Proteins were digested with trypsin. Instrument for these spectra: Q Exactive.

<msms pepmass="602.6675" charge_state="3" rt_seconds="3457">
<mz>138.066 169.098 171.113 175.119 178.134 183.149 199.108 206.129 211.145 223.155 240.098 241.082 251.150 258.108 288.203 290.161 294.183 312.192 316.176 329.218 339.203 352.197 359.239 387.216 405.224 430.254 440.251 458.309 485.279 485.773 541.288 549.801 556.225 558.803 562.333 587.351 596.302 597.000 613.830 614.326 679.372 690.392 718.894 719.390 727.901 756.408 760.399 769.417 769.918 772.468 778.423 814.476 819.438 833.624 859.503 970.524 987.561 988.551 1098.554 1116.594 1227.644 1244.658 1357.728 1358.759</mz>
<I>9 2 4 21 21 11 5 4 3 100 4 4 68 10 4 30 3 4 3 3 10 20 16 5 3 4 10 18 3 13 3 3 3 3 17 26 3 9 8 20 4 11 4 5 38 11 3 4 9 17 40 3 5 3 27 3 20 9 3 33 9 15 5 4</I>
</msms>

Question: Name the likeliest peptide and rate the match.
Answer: HITPLQEQSK[Carbamidomethyl]EVAIR (90%)

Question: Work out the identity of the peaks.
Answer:
175.12 → y1
288.20 → y2
359.24 → y3
458.31 → y4
587.35 → y5
294.18 → y5++
772.47 → y6
859.50 → y7
430.25 → y7++
987.56 → y8
1116.59 → y9
558.80 → y9++
1244.66 → y10
1357.73 → y11
679.37 → y11++
727.90 → y12++
778.42 → y13++
251.15 → b2
352.20 → b3
562.33 → b5
690.39 → b6
819.44 → b7
970.52 → y8-NH3
485.28 → y8-H2O++
485.77 → y8-NH3++
549.80 → y9-H2O++
1227.64 → y10-NH3
613.83 → y10-H2O++
614.33 → y10-NH3++
718.89 → y12-H2O++
719.39 → y12-NH3++
769.42 → y13-H2O++
769.92 → y13-NH3++
223.16 → a2
597.00 → parent-NH3+++
171.11 → int VA
183.15 → int PL-CO
199.11 → int TP
211.15 → int PL
240.10 → int QE-H2O
258.11 → int QE
312.19 → int ITP
339.20 → int PLQ
440.25 → int TPLQ
596.30 → int PLQEQ

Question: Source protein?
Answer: Peroxisome proliferator-activated receptor gamma (PPARG, P37231), residues 294 to 308.